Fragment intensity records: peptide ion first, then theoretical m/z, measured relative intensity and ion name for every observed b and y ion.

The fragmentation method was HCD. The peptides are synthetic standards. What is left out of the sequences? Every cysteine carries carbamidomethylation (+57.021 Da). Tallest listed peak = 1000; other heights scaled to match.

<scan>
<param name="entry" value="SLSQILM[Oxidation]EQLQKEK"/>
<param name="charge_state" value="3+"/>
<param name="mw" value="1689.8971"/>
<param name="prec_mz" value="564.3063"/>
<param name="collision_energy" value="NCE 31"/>
<mz>147.113 201.123 276.155 288.155 404.250 525.268 532.309 581.810 638.352 645.393 702.382 745.898 773.452 802.440 902.494 1049.530 1162.614 1275.698</mz>
<relInt>70 360 50 30 70 70 50 220 290 60 80 1000 50 30 100 90 100 50</relInt>
<annotation>"y1" "b2" "y2" "b3" "y3" "y8 2+" "y4" "y9 2+" "y10 2+" "y5" "y11 2+" "y12 2+" "y6" "y13 2+" "y7" "y8" "y9" "y10"</annotation>
</scan>

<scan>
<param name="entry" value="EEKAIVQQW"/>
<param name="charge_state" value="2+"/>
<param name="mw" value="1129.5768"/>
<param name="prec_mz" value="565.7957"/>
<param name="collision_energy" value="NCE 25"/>
<mz>205.097 259.092 333.156 387.187 399.721 458.225 461.214 463.751 560.283 571.309 670.377 673.367 744.404 798.436 872.499 926.494</mz>
<relInt>1000 70 600 40 70 140 270 70 170 360 380 30 30 430 130 480</relInt>
<annotation>"y1" "b2" "y2" "b3" "b7 2+" "b4" "y3" "b8 2+" "y4" "b5" "b6" "y5" "y6" "b7" "y7" "b8"</annotation>
</scan>

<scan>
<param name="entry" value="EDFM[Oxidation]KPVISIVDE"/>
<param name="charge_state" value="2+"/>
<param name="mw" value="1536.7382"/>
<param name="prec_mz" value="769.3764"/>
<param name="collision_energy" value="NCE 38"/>
<mz>148.060 245.077 263.087 362.156 392.145 539.181 667.276 863.397 976.481 1063.513</mz>
<relInt>610 610 1000 130 330 180 80 160 90 140</relInt>
<annotation>"y1" "b2" "y2" "y3" "b3" "b4" "b5" "b7" "b8" "b9"</annotation>
</scan>

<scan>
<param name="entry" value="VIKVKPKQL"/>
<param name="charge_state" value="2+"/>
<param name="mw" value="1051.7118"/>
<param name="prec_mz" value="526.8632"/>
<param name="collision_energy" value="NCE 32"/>
<mz>213.160 260.160 341.255 420.787 440.323 461.316 477.329 485.308 613.403 712.472 840.567</mz>
<relInt>220 210 110 760 240 230 330 620 310 580 1000</relInt>
<annotation>"b2" "y2" "b3" "y7 2+" "b4" "b8 2+" "y8 2+" "y4" "y5" "y6" "y7"</annotation>
</scan>

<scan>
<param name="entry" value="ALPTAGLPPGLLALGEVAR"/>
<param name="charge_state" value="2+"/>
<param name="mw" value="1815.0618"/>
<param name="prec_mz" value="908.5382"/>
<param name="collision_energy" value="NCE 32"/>
<mz>511.287 531.289 548.330 596.856 624.372 715.410 816.478 828.494 998.599 1095.652 1192.705 1305.789 1362.810 1433.848 1534.895</mz>
<relInt>130 10 20 440 70 20 30 20 30 80 1000 30 110 30 20</relInt>
<annotation>"b6" "y5" "y11 2+" "y12 2+" "b7" "y7" "y17 2+" "y8" "y10" "y11" "y12" "y13" "y14" "y15" "y16"</annotation>
</scan>

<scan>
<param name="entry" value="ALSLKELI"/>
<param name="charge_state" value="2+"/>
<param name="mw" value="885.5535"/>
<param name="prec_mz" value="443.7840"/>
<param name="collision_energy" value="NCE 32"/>
<mz>132.102 185.128 272.160 502.324 615.408 642.382 702.440 755.466</mz>
<relInt>803 908 171 737 145 224 1000 290</relInt>
<annotation>"y1" "b2" "b3" "y4" "y5" "b6" "y6" "b7"</annotation>
</scan>

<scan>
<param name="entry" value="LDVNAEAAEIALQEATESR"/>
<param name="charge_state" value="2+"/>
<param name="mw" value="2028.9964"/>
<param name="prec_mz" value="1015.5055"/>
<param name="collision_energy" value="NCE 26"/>
<mz>175.119 229.118 262.151 328.187 391.194 442.230 492.241 513.267 563.278 642.309 692.321 713.346 784.384 820.380 851.916 901.450 913.426 933.464 1004.501 1026.510 1097.547 1117.585 1210.631 1246.627 1317.664 1338.690 1388.702 1467.733 1517.744 1538.770 1588.781 1702.824</mz>
<relInt>50 50 210 50 130 90 250 200 210 210 360 200 200 490 20 20 350 540 1000 260 210 480 80 440 460 40 390 30 200 20 80 20</relInt>
<annotation>"y1" "b2" "y2" "b3" "y3" "b4" "y4" "b5" "y5" "b6" "y6" "b7" "b8" "y7" "y16 2+" "y17 2+" "b9" "y8" "y9" "b10" "b11" "y10" "b12" "y11" "y12" "b13" "y13" "b14" "y14" "b15" "y15" "y16"</annotation>
</scan>

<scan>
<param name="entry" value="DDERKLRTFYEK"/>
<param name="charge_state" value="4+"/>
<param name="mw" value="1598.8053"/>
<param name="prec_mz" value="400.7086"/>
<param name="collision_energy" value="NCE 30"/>
<mz>147.113 231.061 253.133 276.155 379.196 414.244 422.222 439.219 457.258 478.764 485.241 495.600 507.770 542.811 581.304 662.836</mz>
<relInt>470 140 180 120 30 430 180 160 1000 390 70 970 50 130 190 180</relInt>
<annotation>"y1" "b2" "b6 3+" "y2" "b6 2+" "y9 3+" "y6 2+" "y3" "y10 3+" "y7 2+" "b11 3+" "y11 3+" "b8 2+" "y8 2+" "b9 2+" "b10 2+"</annotation>
</scan>

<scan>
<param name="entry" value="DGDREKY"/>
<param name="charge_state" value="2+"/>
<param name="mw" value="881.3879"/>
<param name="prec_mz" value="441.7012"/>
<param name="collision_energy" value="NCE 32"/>
<mz>173.056 182.081 288.083 298.164 310.176 351.164 384.188 439.219 444.184 573.226 595.320 701.321 710.347 767.368</mz>
<relInt>180 1000 60 80 80 100 590 100 270 400 140 740 210 180</relInt>
<annotation>"b2" "y1" "b3" "y4 2+" "y2" "b6 2+" "y6 2+" "y3" "b4" "b5" "y4" "b6" "y5" "y6"</annotation>
</scan>

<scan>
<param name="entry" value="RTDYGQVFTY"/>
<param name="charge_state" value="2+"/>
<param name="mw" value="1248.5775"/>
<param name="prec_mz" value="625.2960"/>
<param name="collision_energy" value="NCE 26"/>
<mz>182.081 283.129 361.167 373.183 410.701 430.197 484.235 534.759 536.246 593.268 721.326 820.395 967.463 1068.511</mz>
<relInt>290 670 70 40 160 110 80 370 30 50 450 1000 970 250</relInt>
<annotation>"y1" "y2" "b6 2+" "b3" "b7 2+" "y3" "b8 2+" "b9 2+" "b4" "b5" "b6" "b7" "b8" "b9"</annotation>
</scan>

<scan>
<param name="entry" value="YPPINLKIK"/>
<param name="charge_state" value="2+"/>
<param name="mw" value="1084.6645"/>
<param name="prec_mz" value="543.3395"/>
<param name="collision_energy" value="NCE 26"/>
<mz>147.113 260.197 261.123 413.281 461.808 615.419 728.503 825.556 922.608 939.566</mz>
<relInt>20 20 280 140 720 30 20 1000 40 10</relInt>
<annotation>"y1" "y2" "b2" "y7 2+" "y8 2+" "y5" "y6" "y7" "y8" "b8"</annotation>
</scan>

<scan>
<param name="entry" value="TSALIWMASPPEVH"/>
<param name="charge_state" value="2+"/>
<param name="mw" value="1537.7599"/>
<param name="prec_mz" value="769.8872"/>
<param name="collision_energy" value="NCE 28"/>
<mz>156.077 189.087 255.145 260.124 373.208 481.241 486.292 527.245 578.293 665.325 672.372 719.363 736.362 803.412 867.403 874.449 961.481 1053.482 1166.566 1279.650 1284.629</mz>
<relInt>430 20 50 300 590 90 240 30 1000 420 100 10 330 40 350 50 30 670 180 20 310</relInt>
<annotation>"y1" "b2" "y2" "b3" "b4" "y4" "b5" "y9 2+" "y5" "y6" "b6" "y13 2+" "y7" "b7" "y8" "b8" "b9" "y9" "y10" "y11" "b12"</annotation>
</scan>

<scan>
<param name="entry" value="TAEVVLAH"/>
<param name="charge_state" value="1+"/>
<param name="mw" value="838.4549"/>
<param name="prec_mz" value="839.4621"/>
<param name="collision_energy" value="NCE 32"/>
<mz>156.077 173.092 227.114 302.135 340.198 401.203 439.266 500.271 538.335 613.356 684.393</mz>
<relInt>850 200 650 780 580 1000 260 710 60 240 130</relInt>
<annotation>"y1" "b2" "y2" "b3" "y3" "b4" "y4" "b5" "y5" "b6" "b7"</annotation>
</scan>